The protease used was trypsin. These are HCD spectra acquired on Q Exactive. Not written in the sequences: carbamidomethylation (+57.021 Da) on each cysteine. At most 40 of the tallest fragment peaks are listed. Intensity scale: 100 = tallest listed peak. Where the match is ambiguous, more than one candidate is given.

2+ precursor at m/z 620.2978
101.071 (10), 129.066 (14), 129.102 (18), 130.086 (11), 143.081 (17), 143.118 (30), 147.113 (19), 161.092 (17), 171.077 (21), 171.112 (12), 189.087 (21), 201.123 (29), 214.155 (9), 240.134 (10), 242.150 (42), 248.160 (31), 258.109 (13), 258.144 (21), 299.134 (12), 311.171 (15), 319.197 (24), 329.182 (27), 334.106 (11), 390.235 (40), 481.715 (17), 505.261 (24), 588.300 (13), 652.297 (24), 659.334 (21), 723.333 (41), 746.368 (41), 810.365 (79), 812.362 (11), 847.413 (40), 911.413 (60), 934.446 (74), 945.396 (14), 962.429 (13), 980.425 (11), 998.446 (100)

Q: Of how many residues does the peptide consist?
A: 13 residues long.

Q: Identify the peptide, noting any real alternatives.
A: AGISTSAM(+15.99)DAATK, probability 99%

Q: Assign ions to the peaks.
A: {"a2": 101.071, "b2": 129.066, "y1-H2O": 129.102, "y1-NH3": 130.086, "internal-AA": 143.081, "internal-GI-CO": 143.118, "y1": 147.113, "internal-ST-CO": 161.092, "internal-ST-H2O": 171.077, "internal-GI": 171.112, "internal-ST": 189.087, "internal-IS": 201.123, "a3": 214.155, "internal-GIS-H2O": 240.134, "b3": 242.150, "y2": 248.160, "internal-DAA": 258.109, "internal-GIS": 258.144, "b4-H2O": 311.171, "y3": 319.197, "b4": 329.182, "internal-AM(+15.99)D": 334.106, "y4": 390.235, "y5": 505.261, "b7": 588.300, "y6": 652.297, "y7-CH4SO": 659.334, "y7": 723.333, "y8-CH4SO": 746.368, "y8": 810.365, "y9-CH4SO": 847.413, "y9": 911.413, "y10-CH4SO": 934.446, "y10": 998.446}

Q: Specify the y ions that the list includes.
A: y1, y2, y3, y4, y5, y6, y7, y8, y9 and y10.

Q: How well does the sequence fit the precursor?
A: The computed m/z is 620.2979; the error is therefore -0.2 ppm.